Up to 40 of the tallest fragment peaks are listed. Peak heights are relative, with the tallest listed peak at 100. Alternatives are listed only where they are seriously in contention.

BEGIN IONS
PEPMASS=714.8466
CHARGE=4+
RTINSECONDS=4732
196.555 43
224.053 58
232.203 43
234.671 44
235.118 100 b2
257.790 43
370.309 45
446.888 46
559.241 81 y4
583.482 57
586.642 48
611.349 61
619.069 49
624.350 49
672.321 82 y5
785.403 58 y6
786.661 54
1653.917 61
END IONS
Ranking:
1) HPPVVNQVEC[Carbamidomethyl]HPYLSQADLLSHC[Carbamidomethyl]R, 60%
2) something unlisted, 40%

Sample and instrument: In terms of species, the sample is from Sparus aurata. Recorded for this sample: material: liver; trial: net handling; time: 45 days. The protease here was trypsin. Tandem mass spectra were obtained on Q Exactive.